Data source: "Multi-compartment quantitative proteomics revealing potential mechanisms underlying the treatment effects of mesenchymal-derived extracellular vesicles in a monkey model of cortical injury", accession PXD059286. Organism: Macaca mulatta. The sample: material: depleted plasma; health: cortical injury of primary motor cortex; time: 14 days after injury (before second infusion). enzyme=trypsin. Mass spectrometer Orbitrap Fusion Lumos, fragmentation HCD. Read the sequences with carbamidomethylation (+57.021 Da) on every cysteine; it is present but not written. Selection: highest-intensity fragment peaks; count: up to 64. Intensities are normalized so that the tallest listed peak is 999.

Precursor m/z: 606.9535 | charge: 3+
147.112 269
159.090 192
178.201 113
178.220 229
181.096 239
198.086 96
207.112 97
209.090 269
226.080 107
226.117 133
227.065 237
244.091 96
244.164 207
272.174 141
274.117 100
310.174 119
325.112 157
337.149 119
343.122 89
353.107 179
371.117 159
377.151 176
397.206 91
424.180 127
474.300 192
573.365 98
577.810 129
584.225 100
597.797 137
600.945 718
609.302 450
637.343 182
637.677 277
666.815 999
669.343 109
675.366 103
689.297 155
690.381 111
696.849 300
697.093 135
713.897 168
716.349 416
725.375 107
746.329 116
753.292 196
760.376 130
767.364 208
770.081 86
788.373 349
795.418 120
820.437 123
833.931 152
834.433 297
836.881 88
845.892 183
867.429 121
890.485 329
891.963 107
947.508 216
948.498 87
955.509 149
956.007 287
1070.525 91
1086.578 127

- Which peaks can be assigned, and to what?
  y1	147.112
y2	310.174
y3	397.206
y6	767.364
y8	1070.525
y9++	609.302
y10++	666.815
y11++	716.349
y13++	788.373
y14++	845.892
b2	244.091
b2-H2O	226.080
b2-NH3	227.065
b4-NH3	371.117
b6-H2O	584.225
b13-H2O++	746.329
p-H2O+++	600.945
internal WS	274.117
immonium W	159.090

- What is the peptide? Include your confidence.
  QDGSVDFFRPWSSYK
Assignment confidence: 99%